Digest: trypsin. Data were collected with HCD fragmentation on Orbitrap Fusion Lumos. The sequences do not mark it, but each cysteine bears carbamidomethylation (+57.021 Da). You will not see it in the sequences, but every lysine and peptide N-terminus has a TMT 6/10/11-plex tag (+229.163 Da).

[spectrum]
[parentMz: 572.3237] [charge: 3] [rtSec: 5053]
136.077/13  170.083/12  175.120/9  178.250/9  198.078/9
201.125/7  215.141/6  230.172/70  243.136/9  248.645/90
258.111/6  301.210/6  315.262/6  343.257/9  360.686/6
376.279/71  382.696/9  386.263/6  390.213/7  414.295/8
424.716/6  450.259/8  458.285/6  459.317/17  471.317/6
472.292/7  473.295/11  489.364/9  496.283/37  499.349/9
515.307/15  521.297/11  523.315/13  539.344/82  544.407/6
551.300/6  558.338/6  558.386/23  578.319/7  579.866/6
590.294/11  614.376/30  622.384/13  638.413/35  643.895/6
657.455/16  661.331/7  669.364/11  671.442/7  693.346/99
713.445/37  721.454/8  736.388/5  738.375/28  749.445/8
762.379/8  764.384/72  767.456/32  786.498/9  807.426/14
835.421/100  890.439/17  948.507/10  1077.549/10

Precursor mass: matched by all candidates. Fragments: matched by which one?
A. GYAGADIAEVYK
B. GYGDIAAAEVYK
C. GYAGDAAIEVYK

GYAGDAAIEVYK (C). A count of matched b and y ions gives 10 for A, 7 for B and 12 for C.

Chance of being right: 99%
Peak assignments: y1 376.279, y2 539.344, y3 638.413, y4 767.456, b2 450.259, b3 521.297, b4 578.319, b5 693.346, b6 764.384, b7 835.421, b8 948.507, b9 1077.549, y4-H2O 749.445, a6 736.388, a7 807.426, int IE-CO 215.141, int IE 243.136, int DAA 258.111, Imm-Y 136.077, tag ion 230.172